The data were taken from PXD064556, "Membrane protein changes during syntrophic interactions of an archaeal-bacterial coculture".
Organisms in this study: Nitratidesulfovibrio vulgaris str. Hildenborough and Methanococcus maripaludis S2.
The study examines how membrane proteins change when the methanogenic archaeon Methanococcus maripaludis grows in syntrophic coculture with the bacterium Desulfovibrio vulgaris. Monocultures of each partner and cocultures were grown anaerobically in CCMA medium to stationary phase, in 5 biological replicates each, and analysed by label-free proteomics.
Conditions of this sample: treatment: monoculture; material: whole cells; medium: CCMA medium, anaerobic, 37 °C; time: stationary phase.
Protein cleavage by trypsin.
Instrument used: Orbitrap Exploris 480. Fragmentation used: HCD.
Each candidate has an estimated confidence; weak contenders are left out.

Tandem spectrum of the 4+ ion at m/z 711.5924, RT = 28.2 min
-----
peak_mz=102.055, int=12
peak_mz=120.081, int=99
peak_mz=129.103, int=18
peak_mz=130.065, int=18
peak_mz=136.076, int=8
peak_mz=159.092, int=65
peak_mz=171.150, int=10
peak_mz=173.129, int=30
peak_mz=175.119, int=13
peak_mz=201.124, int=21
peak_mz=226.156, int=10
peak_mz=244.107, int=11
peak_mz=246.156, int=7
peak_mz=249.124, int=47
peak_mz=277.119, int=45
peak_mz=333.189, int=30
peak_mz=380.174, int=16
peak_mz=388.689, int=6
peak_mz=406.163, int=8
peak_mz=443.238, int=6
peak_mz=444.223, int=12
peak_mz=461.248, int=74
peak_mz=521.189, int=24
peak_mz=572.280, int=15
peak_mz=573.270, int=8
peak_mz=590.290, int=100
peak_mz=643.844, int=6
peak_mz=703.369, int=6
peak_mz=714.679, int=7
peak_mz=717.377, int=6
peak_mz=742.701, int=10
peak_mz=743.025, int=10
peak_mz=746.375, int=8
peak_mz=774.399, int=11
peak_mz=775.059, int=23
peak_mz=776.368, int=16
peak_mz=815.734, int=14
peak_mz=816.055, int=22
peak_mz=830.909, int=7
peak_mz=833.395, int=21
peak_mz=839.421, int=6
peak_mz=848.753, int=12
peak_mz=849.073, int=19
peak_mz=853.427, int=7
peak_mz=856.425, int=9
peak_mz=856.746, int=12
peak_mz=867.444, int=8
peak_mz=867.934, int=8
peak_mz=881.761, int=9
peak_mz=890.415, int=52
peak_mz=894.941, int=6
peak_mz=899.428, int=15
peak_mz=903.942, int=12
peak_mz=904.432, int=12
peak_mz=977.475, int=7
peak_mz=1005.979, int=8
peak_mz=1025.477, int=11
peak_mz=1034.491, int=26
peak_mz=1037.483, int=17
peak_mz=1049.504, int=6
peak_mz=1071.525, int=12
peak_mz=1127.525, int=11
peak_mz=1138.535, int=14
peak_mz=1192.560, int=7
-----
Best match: FEEDPKEKYTKFYTFGGWEQSAR
Probability correct: 99%
Not ruled out: none in contention
Calculated monoisotopic mass: 2842.3239 Da | Backbone bonds with an ion: 16 of 22 | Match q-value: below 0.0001 | Precursor neutral mass: 2842.340 Da
Annotation:
-----
peak_mz=102.055, int=12, annotation=E immonium
peak_mz=120.081, int=99, annotation=F immonium
peak_mz=129.103, int=18, annotation=?
peak_mz=130.065, int=18, annotation=?
peak_mz=136.076, int=8, annotation=Y immonium
peak_mz=159.092, int=65, annotation=W immonium
peak_mz=171.150, int=10, annotation=?
peak_mz=173.129, int=30, annotation=?
peak_mz=175.119, int=13, annotation=y1+
peak_mz=201.124, int=21, annotation=?
peak_mz=226.156, int=10, annotation=internal PK
peak_mz=244.107, int=11, annotation=internal GW
peak_mz=246.156, int=7, annotation=y2+
peak_mz=249.124, int=47, annotation=a2+
peak_mz=277.119, int=45, annotation=b2+
peak_mz=333.189, int=30, annotation=y3+
peak_mz=380.174, int=16, annotation=y6-NH3++
peak_mz=388.689, int=6, annotation=y6++
peak_mz=406.163, int=8, annotation=b3+
peak_mz=443.238, int=6, annotation=y4-H2O+
peak_mz=444.223, int=12, annotation=y4-NH3+
peak_mz=461.248, int=74, annotation=y4+
peak_mz=521.189, int=24, annotation=b4+
peak_mz=572.280, int=15, annotation=y5-H2O+
peak_mz=573.270, int=8, annotation=y5-NH3+
peak_mz=590.290, int=100, annotation=y5+
peak_mz=643.844, int=6, annotation=?
peak_mz=703.369, int=6, annotation=?
peak_mz=714.679, int=7, annotation=?
peak_mz=717.377, int=6, annotation=?
peak_mz=742.701, int=10, annotation=y18+++
peak_mz=743.025, int=10, annotation=?
peak_mz=746.375, int=8, annotation=?
peak_mz=774.399, int=11, annotation=?
peak_mz=775.059, int=23, annotation=y19+++
peak_mz=776.368, int=16, annotation=y6+
peak_mz=815.734, int=14, annotation=?
peak_mz=816.055, int=22, annotation=?
peak_mz=830.909, int=7, annotation=?
peak_mz=833.395, int=21, annotation=y7+
peak_mz=839.421, int=6, annotation=?
peak_mz=848.753, int=12, annotation=?
peak_mz=849.073, int=19, annotation=?
peak_mz=853.427, int=7, annotation=?
peak_mz=856.425, int=9, annotation=y21+++
peak_mz=856.746, int=12, annotation=?
peak_mz=867.444, int=8, annotation=?
peak_mz=867.934, int=8, annotation=?
peak_mz=881.761, int=9, annotation=?
peak_mz=890.415, int=52, annotation=y8+
peak_mz=894.941, int=6, annotation=b14-H2O++
peak_mz=899.428, int=15, annotation=y22+++
peak_mz=903.942, int=12, annotation=b14++
peak_mz=904.432, int=12, annotation=?
peak_mz=977.475, int=7, annotation=b15++
peak_mz=1005.979, int=8, annotation=b16++
peak_mz=1025.477, int=11, annotation=b17-H2O++
peak_mz=1034.491, int=26, annotation=b17++
peak_mz=1037.483, int=17, annotation=y9+
peak_mz=1049.504, int=6, annotation=y17++
peak_mz=1071.525, int=12, annotation=?
peak_mz=1127.525, int=11, annotation=b18++
peak_mz=1138.535, int=14, annotation=y10+
peak_mz=1192.560, int=7, annotation=?
-----